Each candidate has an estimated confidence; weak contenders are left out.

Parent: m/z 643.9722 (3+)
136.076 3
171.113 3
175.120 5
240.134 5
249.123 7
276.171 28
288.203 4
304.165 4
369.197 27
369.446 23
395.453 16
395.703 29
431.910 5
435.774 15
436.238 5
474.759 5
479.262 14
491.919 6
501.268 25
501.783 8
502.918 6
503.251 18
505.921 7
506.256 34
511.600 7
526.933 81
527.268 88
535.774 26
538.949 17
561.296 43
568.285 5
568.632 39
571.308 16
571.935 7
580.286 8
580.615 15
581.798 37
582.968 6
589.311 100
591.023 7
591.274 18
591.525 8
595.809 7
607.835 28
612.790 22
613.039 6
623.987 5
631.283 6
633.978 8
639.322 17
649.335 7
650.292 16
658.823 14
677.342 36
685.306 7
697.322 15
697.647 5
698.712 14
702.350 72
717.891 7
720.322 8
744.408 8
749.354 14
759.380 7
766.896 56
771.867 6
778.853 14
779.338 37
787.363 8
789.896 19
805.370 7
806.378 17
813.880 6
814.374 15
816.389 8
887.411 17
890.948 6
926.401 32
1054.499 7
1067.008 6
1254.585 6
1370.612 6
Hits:
  [+57.0215]-VFEKDEAKFEC[+57.0215]EVSR, probability 0.85
  something else, probability 0.15
Calculated mass: 1928.8938 Da; Share of listed intensity explained: 17%; Bonds covered: 11 of 14; Organism: Mus musculus; Observed mass: 1928.895 Da
Peak labels:
  175.120 y1
  650.292 y5
  779.338 y6
  926.401 y7
  1054.499 y8
  1254.585 y10
  685.306 y11(2+)
  749.354 y12(2+)
  813.880 y13(2+)
  887.411 y14(2+)
  304.165 b2
  561.296 b4
  805.370 b6
  787.363 b6-H2O
  276.171 a2

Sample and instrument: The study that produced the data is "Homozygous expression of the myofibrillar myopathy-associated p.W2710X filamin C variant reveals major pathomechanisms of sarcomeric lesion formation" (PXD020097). Species of origin: Mus musculus. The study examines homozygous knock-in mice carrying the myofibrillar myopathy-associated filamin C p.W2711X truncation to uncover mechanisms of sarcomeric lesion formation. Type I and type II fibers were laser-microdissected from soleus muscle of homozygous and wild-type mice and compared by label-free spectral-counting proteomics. Conditions of this sample: material: soleus muscle fiber sarcoplasm, laser-microdissected; extract: tryptic digest. Digested with trypsin. Mass spectrometer used: Q Exactive.